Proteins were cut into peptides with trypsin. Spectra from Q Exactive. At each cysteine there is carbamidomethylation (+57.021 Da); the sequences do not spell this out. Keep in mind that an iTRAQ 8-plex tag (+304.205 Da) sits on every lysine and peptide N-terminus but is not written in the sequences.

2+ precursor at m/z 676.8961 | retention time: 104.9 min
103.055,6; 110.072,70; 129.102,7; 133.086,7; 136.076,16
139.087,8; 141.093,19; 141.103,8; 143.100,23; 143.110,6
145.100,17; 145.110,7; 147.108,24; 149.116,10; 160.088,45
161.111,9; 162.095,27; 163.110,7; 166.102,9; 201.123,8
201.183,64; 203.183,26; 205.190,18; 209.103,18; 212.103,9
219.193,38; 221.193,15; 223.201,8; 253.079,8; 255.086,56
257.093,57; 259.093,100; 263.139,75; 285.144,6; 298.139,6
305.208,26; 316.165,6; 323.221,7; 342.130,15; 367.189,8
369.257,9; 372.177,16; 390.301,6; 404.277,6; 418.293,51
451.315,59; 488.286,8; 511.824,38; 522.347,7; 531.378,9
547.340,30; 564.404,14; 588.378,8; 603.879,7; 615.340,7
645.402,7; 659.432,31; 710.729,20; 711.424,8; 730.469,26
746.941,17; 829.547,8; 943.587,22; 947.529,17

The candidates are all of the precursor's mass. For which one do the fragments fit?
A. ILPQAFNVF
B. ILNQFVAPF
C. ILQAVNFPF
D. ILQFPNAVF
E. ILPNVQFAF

Final answer: C, ILQAVNFPF. Counting the matched b and y ions gives 2 for A, 3 for B, 7 for C, 3 for D and 2 for E.

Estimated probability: 99%
Peak labels: 263.139: y(2), 390.301: a(1), 418.293: b(1), 531.378: b(2), 659.432: b(3), 730.469: b(4), 829.547: b(5), 943.587: b(6)